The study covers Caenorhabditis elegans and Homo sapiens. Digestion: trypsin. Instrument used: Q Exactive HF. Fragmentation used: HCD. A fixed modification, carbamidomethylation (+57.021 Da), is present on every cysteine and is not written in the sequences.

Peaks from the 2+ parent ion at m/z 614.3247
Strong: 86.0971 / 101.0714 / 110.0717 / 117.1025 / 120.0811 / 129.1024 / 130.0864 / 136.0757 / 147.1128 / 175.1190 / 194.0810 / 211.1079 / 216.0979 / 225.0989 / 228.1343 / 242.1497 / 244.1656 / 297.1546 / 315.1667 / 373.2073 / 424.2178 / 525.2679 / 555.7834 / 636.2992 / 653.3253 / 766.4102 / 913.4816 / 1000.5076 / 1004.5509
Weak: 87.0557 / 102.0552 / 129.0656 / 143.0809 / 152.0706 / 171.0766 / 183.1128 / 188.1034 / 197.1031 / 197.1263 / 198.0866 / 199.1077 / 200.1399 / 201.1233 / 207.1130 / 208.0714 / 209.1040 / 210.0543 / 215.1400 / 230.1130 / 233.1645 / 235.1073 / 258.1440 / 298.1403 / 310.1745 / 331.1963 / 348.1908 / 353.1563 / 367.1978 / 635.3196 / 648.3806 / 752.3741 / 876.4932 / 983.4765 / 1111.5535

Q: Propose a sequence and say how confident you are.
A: VQSFIQTGGYK - 99%

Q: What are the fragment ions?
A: 147.1128 -> y1 +K, 310.1745 -> y2 +Y, 367.1978 -> y3 +G, 424.2178 -> y4 +G, 525.2679 -> y5 +T, 653.3253 -> y6 +Q, 766.4102 -> y7 +I, 913.4816 -> y8 +F, 1000.5076 -> y9 +S, 228.1343 -> b2 +VQ, 315.1667 -> b3 +S, 129.1024 -> y1-H2O, 130.0864 -> y1-NH3, 635.3196 -> y6-H2O, 636.2992 -> y6-NH3, 983.4765 -> y9-NH3, 555.7834 -> y10-H2O++, 211.1079 -> b2-NH3, 297.1546 -> b3-H2O, 298.1403 -> b3-NH3, 200.1399 -> a2, 188.1034 -> int QS-CO, 198.0866 -> int QS-H2O, 207.1130 -> int SF-CO, 216.0979 -> int QS, 230.1130 -> int QT, 235.1073 -> int SF, 242.1497 -> int IQ, 348.1908 -> int SFI, 86.0971 -> imm. L/I, 101.0714 -> imm. Q, 120.0811 -> imm. F, 136.0757 -> imm. Y